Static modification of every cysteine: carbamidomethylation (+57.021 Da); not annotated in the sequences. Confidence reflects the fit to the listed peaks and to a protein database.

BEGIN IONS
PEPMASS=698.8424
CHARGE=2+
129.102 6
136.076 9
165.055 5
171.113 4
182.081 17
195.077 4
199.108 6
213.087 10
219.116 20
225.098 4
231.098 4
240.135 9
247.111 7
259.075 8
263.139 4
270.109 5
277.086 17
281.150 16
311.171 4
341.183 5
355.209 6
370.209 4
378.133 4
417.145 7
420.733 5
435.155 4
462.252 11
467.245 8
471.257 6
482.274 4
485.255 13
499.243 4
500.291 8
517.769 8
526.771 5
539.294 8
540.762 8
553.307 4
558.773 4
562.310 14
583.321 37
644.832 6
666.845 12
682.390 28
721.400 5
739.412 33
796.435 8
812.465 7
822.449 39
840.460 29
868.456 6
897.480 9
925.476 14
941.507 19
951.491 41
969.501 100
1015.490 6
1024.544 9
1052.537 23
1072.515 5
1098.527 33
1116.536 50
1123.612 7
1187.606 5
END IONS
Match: TPRLDVGTEM(ox)VY (prob. 0.99)
PTMs: oxidation on M10; Calculated monoisotopic mass: 1395.6704 Da; Error: -0.1 ppm; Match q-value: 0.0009; Organism: Caenorhabditis elegans; Precursor neutral mass: 1395.670 Da; Order taken from the database: T1-P2, L4-D5
Identified fragments: imm(Y) = 136.08, a2+ = 171.11, y1+ = 182.08, b2+ = 199.11, internal TE-H2O = 213.09, internal M(ox)V-CO = 219.12, internal TE = 231.10, internal M(ox)V = 247.11, internal EM(ox)-H2O = 259.08, y2-H2O+ = 263.14, internal EM(ox) = 277.09, y2+ = 281.15, b3+ = 355.21, b7++ = 370.21, internal TEM(ox) = 378.13, b8++ = 420.73, internal GTEM(ox) = 435.16, internal PRLD = 482.27, b9++ = 485.26, b10++ = 558.77, b5+ = 583.32, p-CH4SO++ = 666.85, b6+ = 682.39, b7-H2O+ = 721.40, b7+ = 739.41, a8+ = 812.47, b8-H2O+ = 822.45, b8+ = 840.46, a9+ = 941.51, b9-H2O+ = 951.49, b9+ = 969.50, b10-CH4SO+ = 1052.54, b10-H2O+ = 1098.53, b10+ = 1116.54

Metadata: Taxonomy: Caenorhabditis elegans. Cleavage enzyme: chymotrypsin.